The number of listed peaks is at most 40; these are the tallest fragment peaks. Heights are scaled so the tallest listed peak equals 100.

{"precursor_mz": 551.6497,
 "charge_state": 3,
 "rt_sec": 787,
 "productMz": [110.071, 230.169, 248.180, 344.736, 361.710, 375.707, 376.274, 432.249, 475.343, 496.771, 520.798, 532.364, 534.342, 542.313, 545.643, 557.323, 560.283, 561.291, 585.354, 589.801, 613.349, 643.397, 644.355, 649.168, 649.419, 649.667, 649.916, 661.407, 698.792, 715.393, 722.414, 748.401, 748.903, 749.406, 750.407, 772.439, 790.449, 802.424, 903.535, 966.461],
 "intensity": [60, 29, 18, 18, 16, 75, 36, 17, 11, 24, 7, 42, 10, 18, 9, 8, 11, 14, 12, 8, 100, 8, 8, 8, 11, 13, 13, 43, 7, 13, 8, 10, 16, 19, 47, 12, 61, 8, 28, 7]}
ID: (+229.16)-PNTAHLEEGVK(+229.16)
Match probability: 99%
Also possible: none close
Mods: a TMT 6/10/11-plex tag on the N-terminus and a TMT 6/10/11-plex tag on K11
Formula: C67[13C]8H123N17[15N]2O22
Monoisotopic mass: 1651.9299 Da
Explained intensity: 76%
Bonds covered: 8 of 10
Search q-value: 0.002
From protein: Septin-type G domain-containing protein (CTHT_0011000, G0S0R8)
Observed mass: 1651.927 Da
Order not shown by the fragments: P1-T3
Labelled peaks: 613.349 = b4, 375.707 = b5 2+, 790.449 = y5, 110.071 = H immonium, 750.407 = b5, 661.407 = y4, 532.364 = y3, 376.274 = y1, 230.169 = intact tag, 903.535 = y6, 496.771 = b7 2+, 542.313 = b3, 432.249 = b6 2+, 561.291 = b8 2+, 772.439 = y5-H2O, 585.354 = a4, 475.343 = y2, 545.643 = parent-H2O 3+, 643.397 = y4-H2O, 589.801 = b9 2+, 722.414 = a5, 520.798 = y7 2+

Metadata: Species sampled: Thermochaetoides thermophila. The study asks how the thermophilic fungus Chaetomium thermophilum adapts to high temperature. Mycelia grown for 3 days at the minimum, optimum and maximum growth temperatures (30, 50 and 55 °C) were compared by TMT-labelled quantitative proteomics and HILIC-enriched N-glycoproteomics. Sample details: strain: CGMCC 3.17990; material: mycelium; medium: CCM medium; time: 3 days growth; temperature: 30, 50 and 55 °C mixed in one TMT set; fraction: 11. Enzyme used for proteolysis: trypsin. Setup: Q Exactive Plus, HCD.